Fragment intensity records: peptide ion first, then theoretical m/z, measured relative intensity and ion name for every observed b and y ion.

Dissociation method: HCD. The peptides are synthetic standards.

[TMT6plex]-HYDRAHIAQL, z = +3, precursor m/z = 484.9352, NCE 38
132.10 8 y1
260.16 1 y2
367.23 4 b1
401.21 6 b4 2+
436.73 5 b5 2+
505.26 100 b6 2+
561.80 18 b7 2+
597.32 18 b8 2+
645.32 6 b3
661.35 4 b9 2+
872.46 2 b5
1009.52 3 b6

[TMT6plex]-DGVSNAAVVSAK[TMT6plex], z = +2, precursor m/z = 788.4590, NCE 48
345.20 100 b1
376.28 49 y1
402.22 96 b2
447.31 24 y2
501.29 54 b3
534.34 32 y3
588.32 28 b4
633.41 23 y4
702.36 88 b5
732.48 9 y5
773.40 62 b6
803.52 4 y6
844.44 53 b7
874.56 2 y7
943.50 11 b8

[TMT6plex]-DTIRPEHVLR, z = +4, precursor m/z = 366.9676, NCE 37
175.12 100 y1
262.67 8 y4 2+
288.20 82 y2
345.20 44 b1
358.22 30 b4 2+
375.72 3 y6 2+
387.27 63 y3
406.75 15 b5 2+
446.24 44 b2
453.77 3 y7 2+
471.27 63 b6 2+
510.31 4 y8 2+
524.33 14 y4
539.80 8 b7 2+
559.33 20 b3
560.83 4 y9 2+
653.37 10 y5
750.43 13 y6

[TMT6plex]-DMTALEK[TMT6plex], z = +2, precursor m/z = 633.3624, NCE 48
345.20 100 b1
376.28 32 y1
476.24 34 b2
505.32 16 y2
577.29 45 b3
618.40 10 y3
648.32 36 b4
689.44 7 y4
761.41 11 b5
790.49 3 y5
890.45 4 b6
921.53 3 y6

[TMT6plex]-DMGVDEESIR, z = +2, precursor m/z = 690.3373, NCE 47
175.12 100 y1
288.20 13 y2
345.20 75 b1
375.24 30 y3
476.24 21 b2
504.28 17 y4
533.26 59 b3
632.33 25 b4
633.32 44 y5
747.35 64 b5
748.35 21 y6
876.40 18 b6
904.44 5 y8
1005.44 6 b7
1035.48 10 y9

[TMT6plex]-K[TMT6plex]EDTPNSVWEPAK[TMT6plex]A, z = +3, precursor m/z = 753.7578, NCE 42
294.22 3 b1 2+
308.21 4 y4 2+
358.74 7 b2 2+
416.25 100 b3 2+
447.31 29 y2
466.78 17 b4 2+
515.30 5 y7 2+
518.35 20 y3
558.82 7 y8 2+
572.32 45 b6 2+
587.43 11 b1
615.40 85 y4
615.84 25 b7 2+
665.37 3 b8 2+
716.47 4 b2
744.45 11 y5
831.50 30 b3
930.52 7 y6
932.55 8 b4
1143.64 4 b6
1230.67 4 b7
1329.74 1 b8

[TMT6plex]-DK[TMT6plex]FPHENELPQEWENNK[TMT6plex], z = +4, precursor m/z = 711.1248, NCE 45
345.20 45 b1
351.73 30 b2 2+
361.88 16 b5 3+
376.28 58 y1
404.90 18 b6 3+
425.27 100 b3 2+
442.91 34 b7 3+
473.79 27 b4 2+
485.93 26 b8 3+
490.32 37 y2
523.62 4 b9 3+
542.32 63 b5 2+
604.36 41 y3
606.84 35 b6 2+
663.86 50 b7 2+
702.46 13 b2
728.39 49 b8 2+
733.40 18 y4
784.93 9 b9 2+
849.52 14 b3
897.48 1 b11 2+
919.48 4 y5
1048.53 2 y6
1083.64 3 b5
1273.64 2 y8
1455.76 1 b8

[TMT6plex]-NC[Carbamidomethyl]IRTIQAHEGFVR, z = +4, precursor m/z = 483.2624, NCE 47
175.12 100 y1
274.19 17 y2
304.16 4 y5 2+
344.21 29 b1
372.69 4 y6 2+
387.22 47 b4 2+
421.26 8 y3
437.74 42 b5 2+
478.28 73 y4
494.28 36 b6 2+
504.24 40 b2
558.31 78 b7 2+
593.83 15 b8 2+
607.32 52 y5
617.33 16 b3
662.36 4 b9 2+
744.38 7 y6
773.43 3 b4
815.42 5 y7
943.47 3 y8
987.56 4 b6

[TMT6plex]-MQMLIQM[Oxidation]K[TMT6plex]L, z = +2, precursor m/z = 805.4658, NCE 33
361.21 86 b1
489.27 60 b2
489.36 42 y2
561.33 10 y7 2+
620.31 72 b3
636.40 17 y3
733.39 100 b4
739.92 47 b8 2+
764.45 62 y4
846.48 91 b5
877.54 29 y5
974.54 55 b6
990.62 18 y6
1249.72 18 y8

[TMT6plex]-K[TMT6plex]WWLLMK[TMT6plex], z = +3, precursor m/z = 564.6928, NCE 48
294.22 79 b1 2+
376.28 100 y1
387.26 89 b2 2+
480.30 84 b3 2+
507.32 80 y2
536.84 36 b4 2+
587.43 43 b1
593.38 14 b5 2+
620.40 55 y3
733.48 29 y4
773.51 17 b2
919.56 13 y5
959.59 8 b3
1072.67 4 b4
1105.64 5 y6

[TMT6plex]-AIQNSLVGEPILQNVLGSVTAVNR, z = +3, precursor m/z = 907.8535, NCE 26
175.12 6 y1
289.16 31 y2
388.23 19 y3
414.29 6 b2
459.27 19 y4
542.35 6 b3
560.32 25 y5
659.38 12 y6
743.42 12 b5
746.42 19 y7
790.96 38 y15 2+
803.44 94 y8
856.51 38 b6
916.52 100 y9
955.58 56 b7
1015.59 12 y10
1129.63 25 y11
1141.64 88 b9
1257.69 19 y12
1351.78 19 b11
1370.78 6 y13
1580.91 6 y15

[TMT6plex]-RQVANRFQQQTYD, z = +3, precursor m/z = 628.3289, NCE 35
134.04 26 y1
193.64 6 b1 2+
257.67 8 b2 2+
297.11 76 y2
386.27 11 b1
398.16 5 y3
399.74 6 b5 2+
477.79 21 b6 2+
551.33 12 b7 2+
615.36 41 b8 2+
679.39 61 b9 2+
743.42 100 b10 2+
793.94 76 b11 2+
875.47 9 b12 2+

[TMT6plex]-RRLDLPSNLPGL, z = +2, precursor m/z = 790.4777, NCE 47
132.10 4 y1
189.12 13 y2
286.18 100 y3
399.26 6 y4
490.81 12 b6 2+
534.33 12 b7 2+
542.37 12 b2
591.35 52 b8 2+
655.46 15 b3
770.48 27 b4
883.57 4 b5
1181.70 12 b8